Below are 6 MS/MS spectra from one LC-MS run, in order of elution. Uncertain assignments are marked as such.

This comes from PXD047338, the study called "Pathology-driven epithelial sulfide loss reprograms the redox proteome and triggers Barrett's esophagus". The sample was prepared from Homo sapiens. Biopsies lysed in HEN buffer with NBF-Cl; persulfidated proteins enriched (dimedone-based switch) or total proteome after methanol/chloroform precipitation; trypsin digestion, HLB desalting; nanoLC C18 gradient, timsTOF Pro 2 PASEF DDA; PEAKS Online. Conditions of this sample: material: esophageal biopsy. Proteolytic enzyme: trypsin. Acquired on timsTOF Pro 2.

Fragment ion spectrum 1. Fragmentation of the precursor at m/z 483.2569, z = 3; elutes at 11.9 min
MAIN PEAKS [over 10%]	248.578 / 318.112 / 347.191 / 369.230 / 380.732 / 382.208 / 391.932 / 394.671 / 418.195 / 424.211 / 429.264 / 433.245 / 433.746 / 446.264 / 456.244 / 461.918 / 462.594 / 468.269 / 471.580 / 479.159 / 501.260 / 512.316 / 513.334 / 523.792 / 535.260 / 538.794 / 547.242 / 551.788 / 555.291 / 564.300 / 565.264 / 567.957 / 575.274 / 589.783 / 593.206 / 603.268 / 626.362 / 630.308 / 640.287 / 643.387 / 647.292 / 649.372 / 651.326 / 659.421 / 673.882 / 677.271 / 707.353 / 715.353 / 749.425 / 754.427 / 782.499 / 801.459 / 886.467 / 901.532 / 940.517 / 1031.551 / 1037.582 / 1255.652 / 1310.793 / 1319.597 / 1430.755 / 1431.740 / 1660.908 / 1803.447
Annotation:
mz,ion
347.191,y3
382.208,b3-NH3
433.245,b7-H2O 2+
512.316,b4
565.264,y5
589.783,y10 2+
626.362,b5
630.308,y6-CH4SO
651.326,b11 2+
677.271,y6-NH3
Peptide call: LRELNKEM(ox)AAEK, probability 0.99
Theoretical neutral mass: 1446.7501 Da
Precursor error: -0.8 ppm
Organism: Homo sapiens
Order taken from the database: L1-R2, E3-L4, K6-E7, M8-A9, A10-E11

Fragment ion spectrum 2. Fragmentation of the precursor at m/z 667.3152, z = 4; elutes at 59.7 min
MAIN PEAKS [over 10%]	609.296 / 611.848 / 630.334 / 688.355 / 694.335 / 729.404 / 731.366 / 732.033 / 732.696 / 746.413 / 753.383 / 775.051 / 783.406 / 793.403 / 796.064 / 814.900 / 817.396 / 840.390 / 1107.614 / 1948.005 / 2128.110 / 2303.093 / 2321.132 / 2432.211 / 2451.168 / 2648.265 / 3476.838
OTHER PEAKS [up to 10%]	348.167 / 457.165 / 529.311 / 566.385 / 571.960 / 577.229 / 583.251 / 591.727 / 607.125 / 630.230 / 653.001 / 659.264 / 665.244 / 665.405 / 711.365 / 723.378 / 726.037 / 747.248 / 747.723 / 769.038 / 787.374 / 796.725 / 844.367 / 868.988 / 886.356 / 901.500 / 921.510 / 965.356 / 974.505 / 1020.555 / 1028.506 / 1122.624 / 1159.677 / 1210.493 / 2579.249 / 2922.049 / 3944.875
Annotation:
mz,ion
457.165,b4-H2O
611.848,y10 2+
688.355,y17 3+
694.335,y5
729.404,y6-CH4SO
731.366,y18 3+
793.403,y6
817.396,y20 3+
921.510,y7
974.505,y16 2+
1020.555,y8
1948.005,y16
2303.093,y19-H2O
2321.132,y19
Peptide call: DTEEEDFHVDQVTTVKVPM(ox)M(ox)KR, probability 0.90
Theoretical neutral mass: 2665.2364 Da
Precursor error: -1.8 ppm
Organism: Homo sapiens
Order taken from the database: D1-T2, F7-V12, P18-R22

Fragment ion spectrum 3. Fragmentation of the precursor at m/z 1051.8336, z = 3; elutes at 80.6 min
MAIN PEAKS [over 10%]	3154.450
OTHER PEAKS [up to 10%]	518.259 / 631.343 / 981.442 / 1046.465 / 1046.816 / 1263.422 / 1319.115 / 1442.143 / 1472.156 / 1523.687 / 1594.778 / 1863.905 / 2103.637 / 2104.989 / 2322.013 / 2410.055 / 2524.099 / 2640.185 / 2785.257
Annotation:
mz,ion
518.259,b5
631.343,b6
1523.687,y14
1863.905,y18
2322.013,y22
Peptide call: VLSAM(ox)INSNDDNGVLAGNWSGTYTGGRDPR, probability 0.60

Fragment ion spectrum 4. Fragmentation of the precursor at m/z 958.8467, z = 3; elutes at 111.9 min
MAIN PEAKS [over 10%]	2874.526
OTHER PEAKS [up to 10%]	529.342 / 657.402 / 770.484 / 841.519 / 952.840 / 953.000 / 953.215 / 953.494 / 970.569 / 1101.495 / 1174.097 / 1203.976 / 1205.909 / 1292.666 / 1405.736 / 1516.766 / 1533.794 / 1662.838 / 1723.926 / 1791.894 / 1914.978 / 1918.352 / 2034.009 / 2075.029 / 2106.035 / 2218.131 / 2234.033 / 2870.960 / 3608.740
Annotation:
mz,ion
529.342,y4
657.402,y5
770.484,y6
841.519,y7
952.840,precursor-H2O 3+
970.569,y8
1292.666,b11
1405.736,b12
1516.766,b13-NH3
1533.794,b13
1662.838,b14
1791.894,b15
2034.009,b17
2218.131,b19
2874.526,precursor
Peptide call: TLAEEQHKNQLLQEELEALQLQLR, probability 0.90
Theoretical neutral mass: 2873.5247 Da
Precursor error: -2.2 ppm
Organism: Homo sapiens
Order taken from the database: T1-L11, L21-R24

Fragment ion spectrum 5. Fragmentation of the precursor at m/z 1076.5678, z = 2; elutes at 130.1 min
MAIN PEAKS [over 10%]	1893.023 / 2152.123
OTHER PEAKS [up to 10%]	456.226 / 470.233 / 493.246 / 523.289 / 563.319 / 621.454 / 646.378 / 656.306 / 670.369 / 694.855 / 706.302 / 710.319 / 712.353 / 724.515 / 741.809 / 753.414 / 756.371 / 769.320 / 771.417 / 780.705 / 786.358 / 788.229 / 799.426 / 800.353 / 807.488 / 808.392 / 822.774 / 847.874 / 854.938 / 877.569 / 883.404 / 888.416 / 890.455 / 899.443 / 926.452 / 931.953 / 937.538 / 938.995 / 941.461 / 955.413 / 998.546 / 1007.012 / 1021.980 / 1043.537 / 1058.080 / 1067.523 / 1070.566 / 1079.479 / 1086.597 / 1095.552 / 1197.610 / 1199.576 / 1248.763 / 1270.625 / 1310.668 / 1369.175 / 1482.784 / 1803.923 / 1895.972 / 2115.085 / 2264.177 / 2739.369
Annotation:
mz,ion
646.378,y6
670.369,b7
753.414,b8-H2O
771.417,b8
937.538,b10-H2O
1197.610,y11
1270.625,b13-H2O
1310.668,y12
1482.784,y14
1893.023,y18
2152.123,precursor
Peptide call: ASTPISITALEM(ox)GFAVTAISR, probability 0.90
Theoretical neutral mass: 2151.1246 Da
Precursor error: -1.6 ppm
Organism: Homo sapiens
Order taken from the database: A1-T3, P4-I7, E11-A15, V16-R21

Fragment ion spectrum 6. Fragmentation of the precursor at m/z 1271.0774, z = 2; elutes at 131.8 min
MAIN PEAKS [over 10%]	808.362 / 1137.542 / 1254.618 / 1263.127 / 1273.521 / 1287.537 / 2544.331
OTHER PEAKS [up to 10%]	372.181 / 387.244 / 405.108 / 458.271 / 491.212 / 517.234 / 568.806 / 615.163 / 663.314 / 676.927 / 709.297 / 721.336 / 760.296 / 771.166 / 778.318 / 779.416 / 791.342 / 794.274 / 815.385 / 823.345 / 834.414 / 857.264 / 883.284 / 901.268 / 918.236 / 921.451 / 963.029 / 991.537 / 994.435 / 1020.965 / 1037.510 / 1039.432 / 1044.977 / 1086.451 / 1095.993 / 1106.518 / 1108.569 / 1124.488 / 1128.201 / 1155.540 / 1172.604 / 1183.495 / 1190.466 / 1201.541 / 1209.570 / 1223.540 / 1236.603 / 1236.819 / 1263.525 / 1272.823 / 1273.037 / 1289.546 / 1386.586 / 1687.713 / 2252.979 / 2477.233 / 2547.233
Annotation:
mz,ion
709.297,b6
808.362,b7
883.284,y7
921.451,b8
1137.542,b10-H2O
1155.540,b10
1190.466,y10
1236.603,b11-H2O
1254.618,b11
1287.537,y11
1386.586,y12
Peptide call: SLTYDEVISFVPPPLDQEEM(ox)ES, probability 0.90
Theoretical neutral mass: 2540.1516 Da
Precursor error: -4.5 ppm
Organism: Homo sapiens
Order taken from the database: S1-E6, S9-F10, P13-L15, D16-S22